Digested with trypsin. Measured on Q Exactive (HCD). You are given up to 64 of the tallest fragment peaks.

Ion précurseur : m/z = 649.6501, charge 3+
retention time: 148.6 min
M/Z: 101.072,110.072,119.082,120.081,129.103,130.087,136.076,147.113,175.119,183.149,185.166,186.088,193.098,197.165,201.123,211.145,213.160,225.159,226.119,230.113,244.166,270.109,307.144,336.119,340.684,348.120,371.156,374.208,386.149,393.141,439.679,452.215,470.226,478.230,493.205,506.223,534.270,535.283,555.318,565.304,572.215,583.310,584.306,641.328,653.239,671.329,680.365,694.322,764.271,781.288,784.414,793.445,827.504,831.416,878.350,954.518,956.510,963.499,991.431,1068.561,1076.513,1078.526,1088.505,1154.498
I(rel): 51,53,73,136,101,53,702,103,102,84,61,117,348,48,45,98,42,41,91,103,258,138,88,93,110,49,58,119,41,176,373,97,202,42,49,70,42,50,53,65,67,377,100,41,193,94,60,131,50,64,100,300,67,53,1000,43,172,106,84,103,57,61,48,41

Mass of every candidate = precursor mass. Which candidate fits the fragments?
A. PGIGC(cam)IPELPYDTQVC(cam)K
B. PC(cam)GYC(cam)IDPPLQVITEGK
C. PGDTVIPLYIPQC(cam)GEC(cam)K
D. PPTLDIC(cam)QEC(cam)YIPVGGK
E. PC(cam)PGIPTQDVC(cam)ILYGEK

The answer is C.

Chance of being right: 0.99
Fragment matches: 101.072 -> immonium Q | 129.103 -> y1-H2O | 130.087 -> y1-NH3 | 136.076 -> immonium Y | 147.113 -> y1 | 183.149 -> internal IP-CO | 185.166 -> internal VI-CO | 201.123 -> internal TV | 211.145 -> internal IP | 213.160 -> internal VI | 226.119 -> internal PQ | 270.109 -> b3 | 307.144 -> y2 | 371.156 -> b4 | 374.208 -> internal PLY | 386.149 -> internal PQC(cam) | 439.679 -> y7++ | 452.215 -> b5-H2O | 470.226 -> b5 | 493.205 -> y4 | 555.318 -> a6 | 565.304 -> b6-H2O | 572.215 -> internal PQC(cam)GE | 583.310 -> b6 | 653.239 -> y5 | 680.365 -> b7 | 764.271 -> y6-NH3 | 793.445 -> b8 | 878.350 -> y7 | 956.510 -> b9 | 991.431 -> y8 | 1154.498 -> y9